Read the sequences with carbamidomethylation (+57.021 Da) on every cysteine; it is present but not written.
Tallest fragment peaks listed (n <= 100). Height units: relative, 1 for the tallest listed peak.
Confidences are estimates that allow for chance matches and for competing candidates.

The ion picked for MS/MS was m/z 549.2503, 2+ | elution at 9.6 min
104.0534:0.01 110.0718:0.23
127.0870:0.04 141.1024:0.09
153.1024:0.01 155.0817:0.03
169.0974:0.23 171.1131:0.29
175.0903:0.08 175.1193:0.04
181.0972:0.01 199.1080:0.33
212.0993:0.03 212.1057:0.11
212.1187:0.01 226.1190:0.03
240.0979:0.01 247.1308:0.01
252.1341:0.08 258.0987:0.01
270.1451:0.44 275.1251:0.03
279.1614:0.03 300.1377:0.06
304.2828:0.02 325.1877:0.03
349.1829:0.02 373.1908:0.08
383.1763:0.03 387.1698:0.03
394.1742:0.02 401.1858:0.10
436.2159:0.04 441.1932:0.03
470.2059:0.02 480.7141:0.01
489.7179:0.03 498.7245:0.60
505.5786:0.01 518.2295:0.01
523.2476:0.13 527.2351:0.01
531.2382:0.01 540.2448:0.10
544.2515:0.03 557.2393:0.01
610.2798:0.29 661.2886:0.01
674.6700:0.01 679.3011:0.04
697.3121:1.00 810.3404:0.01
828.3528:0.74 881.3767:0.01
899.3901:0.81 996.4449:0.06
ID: TPAMSSSSSSR (secure)
Elemental formula: C41H72N14O19S | Calculated monoisotopic mass: 1096.4819 Da | Explained intensity: 87% | Bond coverage: 9 of 10 | Protein match: Transcription factor E3 (TFE3, P19532) | Residues: 103-113 | Neutral mass: 1096.486 Da | Order taken from the database: none
Peak annotations: 175.1193 -> y1+, 349.1829 -> y3+, 436.2159 -> y4+, 523.2476 -> y5+, 610.2798 -> y6+, 697.3121 -> y7+, 828.3528 -> y8+, 899.3901 -> y9+, 996.4449 -> y10+, 498.7245 -> y10++, 199.1080 -> b2+, 270.1451 -> b3+, 401.1858 -> b4+, 679.3011 -> y7-H2O+, 810.3404 -> y8-H2O+, 881.3767 -> y9-H2O+, 441.1932 -> y9-H2O++, 489.7179 -> y10-H2O++, 181.0972 -> b2-H2O+, 252.1341 -> b3-H2O+, 383.1763 -> b4-H2O+, 470.2059 -> b5-H2O+, 557.2393 -> b6-H2O+, 171.1131 -> a2+, 373.1908 -> a4+, 540.2448 -> parent-H2O++, 141.1024 -> int(PA-CO), 169.0974 -> int(PA), 300.1377 -> int(PAM), 387.1698 -> int(PAMS), 104.0534 -> Imm-M

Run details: organism=Homo sapiens. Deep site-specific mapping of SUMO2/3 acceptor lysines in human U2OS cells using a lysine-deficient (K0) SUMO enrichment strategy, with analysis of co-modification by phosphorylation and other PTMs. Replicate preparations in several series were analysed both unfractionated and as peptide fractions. The enzyme used for digestion was trypsin. Peptide fragmentation: HCD.